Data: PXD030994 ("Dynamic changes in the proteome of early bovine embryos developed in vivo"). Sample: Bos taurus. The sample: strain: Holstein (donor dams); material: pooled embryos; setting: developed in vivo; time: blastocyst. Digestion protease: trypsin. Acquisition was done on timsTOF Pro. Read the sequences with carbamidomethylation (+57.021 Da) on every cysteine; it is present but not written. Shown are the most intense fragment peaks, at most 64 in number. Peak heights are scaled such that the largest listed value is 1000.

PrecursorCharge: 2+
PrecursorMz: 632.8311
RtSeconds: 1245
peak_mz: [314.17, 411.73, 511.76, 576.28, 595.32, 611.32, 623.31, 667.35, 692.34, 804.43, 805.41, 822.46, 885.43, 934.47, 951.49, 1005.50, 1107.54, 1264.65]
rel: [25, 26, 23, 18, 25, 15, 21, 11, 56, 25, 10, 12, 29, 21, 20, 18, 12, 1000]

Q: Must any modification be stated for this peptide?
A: None.

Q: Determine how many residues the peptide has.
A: 10 residues long.

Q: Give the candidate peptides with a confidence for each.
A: LEAEINTYRR, probability 99%

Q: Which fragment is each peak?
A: 1264.65 (prec), 692.34 (y5-NH3), 411.73 (y6^2), 314.17 (b3), 804.43 (y6-H2O), 595.32 (y4), 511.76 (y8^2), 934.47 (b8), 951.49 (y7), 1005.50 (y8-NH3), 576.28 (y9^2), 822.46 (y6), 805.41 (y6-NH3)

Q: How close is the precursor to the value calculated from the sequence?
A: Error in ppm: -7.5 (calculated m/z 632.8359).